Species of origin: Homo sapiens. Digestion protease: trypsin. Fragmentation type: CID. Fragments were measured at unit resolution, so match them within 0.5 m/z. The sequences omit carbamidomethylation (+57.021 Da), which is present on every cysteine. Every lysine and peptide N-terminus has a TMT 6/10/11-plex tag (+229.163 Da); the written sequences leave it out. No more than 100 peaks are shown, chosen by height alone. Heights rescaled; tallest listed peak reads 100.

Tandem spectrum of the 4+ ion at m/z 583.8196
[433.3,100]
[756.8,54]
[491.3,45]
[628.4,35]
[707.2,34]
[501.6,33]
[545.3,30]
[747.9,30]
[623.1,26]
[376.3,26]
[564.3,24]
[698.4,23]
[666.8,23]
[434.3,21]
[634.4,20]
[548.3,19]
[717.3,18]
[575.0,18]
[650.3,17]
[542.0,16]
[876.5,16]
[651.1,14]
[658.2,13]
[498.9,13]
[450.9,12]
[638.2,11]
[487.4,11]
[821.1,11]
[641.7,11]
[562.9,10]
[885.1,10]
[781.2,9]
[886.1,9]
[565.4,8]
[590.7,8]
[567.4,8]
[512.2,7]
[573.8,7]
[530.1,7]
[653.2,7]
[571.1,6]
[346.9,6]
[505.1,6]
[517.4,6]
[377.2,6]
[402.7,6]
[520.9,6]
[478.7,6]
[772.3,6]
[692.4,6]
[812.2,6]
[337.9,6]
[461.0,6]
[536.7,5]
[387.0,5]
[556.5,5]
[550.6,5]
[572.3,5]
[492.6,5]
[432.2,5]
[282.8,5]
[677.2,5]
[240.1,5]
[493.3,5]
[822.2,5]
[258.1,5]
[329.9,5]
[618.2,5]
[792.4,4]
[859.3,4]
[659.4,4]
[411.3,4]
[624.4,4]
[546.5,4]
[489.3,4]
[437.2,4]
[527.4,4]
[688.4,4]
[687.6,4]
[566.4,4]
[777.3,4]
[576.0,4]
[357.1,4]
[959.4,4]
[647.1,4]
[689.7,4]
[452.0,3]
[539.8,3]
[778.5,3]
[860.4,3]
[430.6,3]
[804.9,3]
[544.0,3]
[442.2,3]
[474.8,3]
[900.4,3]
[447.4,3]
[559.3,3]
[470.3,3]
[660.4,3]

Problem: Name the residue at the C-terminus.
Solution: That is lysine (K).

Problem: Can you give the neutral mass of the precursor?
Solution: 2331.249 Da. Working: subtract the proton mass 1.00728 from the m/z, then multiply by 4.

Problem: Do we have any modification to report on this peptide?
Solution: No, there is none to report.

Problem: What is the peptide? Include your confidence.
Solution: ADELNQTGQILVEQMGK
Certainty: 0.99
Alternatives: none

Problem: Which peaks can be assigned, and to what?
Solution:
- y1, 376.3
- y1 iso1, 377.2
- y2, 433.3
- y2 iso1, 434.3
- b6²⁺, 450.9
- b3, 545.3
- y3, 564.3
- y3 iso1, 565.4
- y9²⁺, 638.2
- b10²⁺, 650.3
- y10²⁺, 666.8
- y4, 692.4
- b11²⁺, 707.2
- y11²⁺, 717.3
- b12²⁺, 756.8
- y12²⁺, 781.2
- b13²⁺, 821.1
- b14²⁺, 885.1
- b6, 900.4